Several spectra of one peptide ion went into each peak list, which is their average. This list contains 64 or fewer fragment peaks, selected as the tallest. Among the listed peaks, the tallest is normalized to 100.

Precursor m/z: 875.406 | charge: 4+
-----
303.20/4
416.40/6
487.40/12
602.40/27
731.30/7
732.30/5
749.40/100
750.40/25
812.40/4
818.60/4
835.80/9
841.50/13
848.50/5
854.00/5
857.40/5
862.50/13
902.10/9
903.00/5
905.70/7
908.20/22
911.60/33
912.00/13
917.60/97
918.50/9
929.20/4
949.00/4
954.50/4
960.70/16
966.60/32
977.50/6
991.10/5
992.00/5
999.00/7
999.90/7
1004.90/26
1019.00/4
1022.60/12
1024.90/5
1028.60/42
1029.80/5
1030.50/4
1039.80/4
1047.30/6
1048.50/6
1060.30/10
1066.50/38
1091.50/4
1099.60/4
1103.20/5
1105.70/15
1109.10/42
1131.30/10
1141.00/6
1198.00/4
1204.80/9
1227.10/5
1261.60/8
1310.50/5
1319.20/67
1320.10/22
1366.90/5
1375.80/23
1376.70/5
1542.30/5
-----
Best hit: LATAAVQDDTQIHSHFC(+57.02)YSDFNDIFDAIQR (prob. 0.99)
Formula: C153H224N42O51S | Cleavages seen: 11 of 29 | Protein match: Probable 5-methyltetrahydropteroyltriglutamate--homocysteine methyltransferase (met26, Q9UT19)
Assignments:
-----
303.20/4 [y2+]
416.40/6 [y3+]
487.40/12 [y4+]
602.40/27 [y5+]
731.30/7 [?]
732.30/5 [?]
749.40/100 [y6+]
750.40/25 [y6+ M+1]
812.40/4 [?]
818.60/4 [?]
835.80/9 [?]
841.50/13 [b22+++]
848.50/5 [?]
854.00/5 [?]
857.40/5 [?]
862.50/13 [y7+]
902.10/9 [?]
903.00/5 [?]
905.70/7 [?]
908.20/22 [?]
911.60/33 [?]
912.00/13 [?]
917.60/97 [b24+++]
918.50/9 [?]
929.20/4 [?]
949.00/4 [?]
954.50/4 [?]
960.70/16 [?]
966.60/32 [b25+++]
977.50/6 [y8+]
991.10/5 [?]
992.00/5 [?]
999.00/7 [?]
999.90/7 [?]
1004.90/26 [b26+++]
1019.00/4 [?]
1022.60/12 [?]
1024.90/5 [?]
1028.60/42 [b27+++]
1029.80/5 [?]
1030.50/4 [?]
1039.80/4 [?]
1047.30/6 [?]
1048.50/6 [?]
1060.30/10 [?]
1066.50/38 [b28+++]
1091.50/4 [y9+]
1099.60/4 [?]
1103.20/5 [?]
1105.70/15 [y28+++]
1109.10/42 [b29+++]
1131.30/10 [b20++]
1141.00/6 [?]
1198.00/4 [?]
1204.80/9 [b21++]
1227.10/5 [?]
1261.60/8 [b22++]
1310.50/5 [?]
1319.20/67 [b23++]
1320.10/22 [?]
1366.90/5 [?]
1375.80/23 [b24++]
1376.70/5 [?]
1542.30/5 [b27++]
-----

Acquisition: The sample was taken from Schizosaccharomyces pombe. Ion dissociation was performed by CID. Fragments were measured at unit resolution, so match them within 0.5 m/z.